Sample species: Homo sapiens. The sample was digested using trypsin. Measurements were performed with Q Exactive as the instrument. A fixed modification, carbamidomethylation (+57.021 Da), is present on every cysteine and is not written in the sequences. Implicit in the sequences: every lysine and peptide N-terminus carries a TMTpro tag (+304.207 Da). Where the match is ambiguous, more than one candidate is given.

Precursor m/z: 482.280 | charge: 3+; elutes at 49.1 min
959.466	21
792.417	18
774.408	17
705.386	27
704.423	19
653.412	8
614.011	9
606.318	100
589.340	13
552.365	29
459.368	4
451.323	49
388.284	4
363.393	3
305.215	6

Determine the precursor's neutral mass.
1443.818 Da, found by subtracting 1.00728 from the m/z and multiplying the difference by 3.

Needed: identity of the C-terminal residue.
Lysine, K.

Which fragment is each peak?
451.323: y1 +K, 552.365: y2 +T, 653.412: y3 +T, 606.318: b2 +WD, 705.386: b3 +V, 792.417: b4 +S, 774.408: b4-H2O, 305.215: tag ion

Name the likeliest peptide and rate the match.
WDVSTTK
Chance of being right: 0.99
Lower-ranked matches: n/a